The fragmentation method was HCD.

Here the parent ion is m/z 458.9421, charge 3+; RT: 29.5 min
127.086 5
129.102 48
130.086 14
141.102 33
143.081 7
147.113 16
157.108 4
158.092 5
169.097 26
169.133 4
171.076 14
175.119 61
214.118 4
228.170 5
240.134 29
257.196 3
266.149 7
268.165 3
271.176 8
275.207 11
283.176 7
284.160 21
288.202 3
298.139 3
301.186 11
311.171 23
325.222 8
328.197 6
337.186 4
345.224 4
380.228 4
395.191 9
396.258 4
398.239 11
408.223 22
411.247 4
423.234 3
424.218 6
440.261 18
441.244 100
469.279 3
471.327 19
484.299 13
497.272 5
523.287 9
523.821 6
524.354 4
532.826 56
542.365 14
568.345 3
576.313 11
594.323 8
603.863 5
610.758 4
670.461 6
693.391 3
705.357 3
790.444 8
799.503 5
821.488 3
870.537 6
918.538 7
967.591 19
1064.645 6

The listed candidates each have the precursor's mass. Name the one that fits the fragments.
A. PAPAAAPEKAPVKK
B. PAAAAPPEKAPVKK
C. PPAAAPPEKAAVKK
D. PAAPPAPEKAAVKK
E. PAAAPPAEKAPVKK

Choice E (PAAAPPAEKAPVKK).

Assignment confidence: 0.99
Peak labels:
147.113 → y1
275.207 → y2
471.327 → y4
542.365 → y5
670.461 → y6
799.503 → y7
870.537 → y8
967.591 → y9
484.299 → y9 2+
1064.645 → y10
532.826 → y10 2+
568.345 → y11 2+
603.863 → y12 2+
169.097 → b2
240.134 → b3
311.171 → b4
408.223 → b5
576.313 → b7
705.357 → b8
129.102 → y1-H2O
130.086 → y1-NH3
257.196 → y2-H2O
523.821 → y10-H2O 2+
141.102 → a2
283.176 → a4
380.228 → a5
143.081 → internal AA
214.118 → internal AAA
228.170 → internal VK
266.149 → internal APP
268.165 → internal APV
298.139 → internal PAE
325.222 → internal PVK
337.186 → internal AAPP
395.191 → internal PPAE
396.258 → internal KAPV
497.272 → internal PAEKA
523.287 → internal PPAEK
594.323 → internal PPAEKA